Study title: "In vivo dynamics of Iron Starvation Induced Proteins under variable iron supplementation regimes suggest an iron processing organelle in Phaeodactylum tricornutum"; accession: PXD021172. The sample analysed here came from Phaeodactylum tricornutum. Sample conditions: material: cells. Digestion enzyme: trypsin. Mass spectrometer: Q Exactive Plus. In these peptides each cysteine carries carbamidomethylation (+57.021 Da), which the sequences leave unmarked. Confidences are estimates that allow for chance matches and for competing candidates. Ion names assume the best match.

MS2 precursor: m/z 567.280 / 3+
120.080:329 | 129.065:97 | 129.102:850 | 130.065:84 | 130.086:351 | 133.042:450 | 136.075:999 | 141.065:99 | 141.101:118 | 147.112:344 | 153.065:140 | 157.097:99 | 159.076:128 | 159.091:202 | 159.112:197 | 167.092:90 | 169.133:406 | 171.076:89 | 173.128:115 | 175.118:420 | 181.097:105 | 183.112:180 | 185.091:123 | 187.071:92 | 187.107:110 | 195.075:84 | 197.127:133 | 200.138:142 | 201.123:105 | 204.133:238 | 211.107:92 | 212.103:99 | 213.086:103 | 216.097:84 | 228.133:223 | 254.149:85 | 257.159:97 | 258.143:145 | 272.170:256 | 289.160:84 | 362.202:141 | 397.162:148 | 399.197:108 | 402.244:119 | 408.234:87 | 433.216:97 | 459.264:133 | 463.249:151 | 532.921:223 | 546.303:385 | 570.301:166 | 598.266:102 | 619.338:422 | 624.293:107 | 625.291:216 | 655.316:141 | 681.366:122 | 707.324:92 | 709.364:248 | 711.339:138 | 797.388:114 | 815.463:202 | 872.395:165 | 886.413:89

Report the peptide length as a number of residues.
Residue count: 15.

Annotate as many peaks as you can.
- 129.102: y1-H2O+
- 130.086: y1-NH3+
- 133.042: immonium C(cam)
- 147.112: y1+
- 257.159: y2-H2O+
- 258.143: y2-NH3+
- 362.202: y3+
- 397.162: b3+
- 408.234: y8++
- 463.249: y4+
- 619.338: y6+
- 624.293: b5+
- 707.324: b6-H2O+
- 815.463: y8+

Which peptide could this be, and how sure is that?
VCHLNTCPVGVTSQK (near certain)

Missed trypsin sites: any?
None present.

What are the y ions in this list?
y1, y3, y4, y6 and y8.

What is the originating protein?
Glutamate synthase subunit alpha (PTTT1_LOCUS3076, A0A8J9RYG8), residues 129 to 143.